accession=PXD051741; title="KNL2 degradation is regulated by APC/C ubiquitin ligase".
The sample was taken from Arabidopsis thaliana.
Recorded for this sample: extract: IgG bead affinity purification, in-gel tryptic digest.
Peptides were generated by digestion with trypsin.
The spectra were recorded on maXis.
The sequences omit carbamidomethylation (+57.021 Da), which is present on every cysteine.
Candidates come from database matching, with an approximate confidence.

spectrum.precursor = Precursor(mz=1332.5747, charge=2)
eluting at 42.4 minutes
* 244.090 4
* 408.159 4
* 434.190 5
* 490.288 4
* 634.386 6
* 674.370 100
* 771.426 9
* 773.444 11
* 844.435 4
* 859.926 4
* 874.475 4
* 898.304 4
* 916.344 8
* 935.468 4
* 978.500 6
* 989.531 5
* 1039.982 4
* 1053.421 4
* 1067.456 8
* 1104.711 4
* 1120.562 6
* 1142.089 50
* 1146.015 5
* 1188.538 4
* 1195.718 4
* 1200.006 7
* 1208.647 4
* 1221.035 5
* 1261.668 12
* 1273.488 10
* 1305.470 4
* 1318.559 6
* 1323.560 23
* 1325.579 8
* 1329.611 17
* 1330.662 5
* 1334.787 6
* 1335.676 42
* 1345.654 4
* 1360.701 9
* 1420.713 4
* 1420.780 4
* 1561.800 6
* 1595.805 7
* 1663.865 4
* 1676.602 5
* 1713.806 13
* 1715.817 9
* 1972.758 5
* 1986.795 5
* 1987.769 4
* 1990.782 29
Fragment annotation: 490.288 is y4, 674.370 is y6, 773.444 is y7, 874.475 is y8, 898.304 is b7, 1323.560 is prec-18^2, 1360.701 is y13, 1676.602 is b15, 1972.758 is b18-18, 1990.782 is b18
Assignment: VCN(deam)SCFEGDSFGTDVNTVPSTIEK
Match probability: 70%
Could also be: VCNSCFEGDSFGTDVN(deam)TVPSTIEK (confidence 10%)